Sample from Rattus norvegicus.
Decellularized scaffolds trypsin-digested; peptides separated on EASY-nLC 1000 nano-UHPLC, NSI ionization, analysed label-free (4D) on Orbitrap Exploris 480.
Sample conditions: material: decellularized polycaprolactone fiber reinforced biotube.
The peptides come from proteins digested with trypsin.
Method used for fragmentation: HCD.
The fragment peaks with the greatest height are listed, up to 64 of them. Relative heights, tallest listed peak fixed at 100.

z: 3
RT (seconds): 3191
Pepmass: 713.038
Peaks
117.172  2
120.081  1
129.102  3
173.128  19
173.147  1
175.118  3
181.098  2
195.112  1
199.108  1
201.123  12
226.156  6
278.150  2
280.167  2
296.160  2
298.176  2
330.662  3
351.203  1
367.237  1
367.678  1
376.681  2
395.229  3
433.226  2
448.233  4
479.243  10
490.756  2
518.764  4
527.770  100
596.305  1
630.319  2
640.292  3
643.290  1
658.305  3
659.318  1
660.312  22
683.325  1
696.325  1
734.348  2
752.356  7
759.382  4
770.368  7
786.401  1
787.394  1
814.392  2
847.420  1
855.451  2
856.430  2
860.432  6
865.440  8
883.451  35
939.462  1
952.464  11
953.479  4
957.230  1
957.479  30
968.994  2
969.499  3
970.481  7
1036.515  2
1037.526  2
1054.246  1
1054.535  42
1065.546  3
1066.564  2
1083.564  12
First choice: TVPKPGDTSSLPPTVPDC(cam)LR
How sure: 99%
Modifications: carbamidomethylation on C18
Molecular formula: C92H153N25O31S
Theoretical neutral mass: 2136.0885 Da
Bond coverage: 11 of 19
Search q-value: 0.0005
Protein: Ectonucleotide pyrophosphatase/phosphodiesterase family member 3 (Enpp3, P97675)
Taxon: Rattus norvegicus
Measured neutral mass: 2136.092 Da
Specificity: one end was not made by the enzyme
Order not fixed by the main ion series: T1-V2, K4-S9, P16-D17, C18-L19
Interpreted peaks: 527.770: y9^2, 1054.535: y9, 883.451: b9, 957.479: y8, 660.312: y5, 173.128: a2, 201.123: b2, 1083.564: b11, 952.464: b10-H2O, 479.243: y8^2, 865.440: b9-H2O, 970.481: b10, 770.368: y14-H2O^2, 860.432: y7, 226.156: PK internal, 448.233: y3, 759.382: y6, 518.764: y9-H2O^2, 395.229: SLPP internal, 1065.546: b11-H2O, 969.499: y18^2 iso1, 175.118: y1, 330.662: y5^2, 855.451: a9, 280.167: b3-H2O, 1037.526: y9-H2O iso1, 433.226: b9-H2O^2, 968.994: y18^2, 296.160: PPT internal, 1036.515: y9-H2O, 278.150: PPT-H2O internal, 181.098: PT-H2O internal, 298.176: b3, 643.290: y5-NH3, 596.305: PKPGDT internal, 939.462: y8-H2O, 199.108: PT internal, 847.420: y16-H2O^2, 195.112: PP internal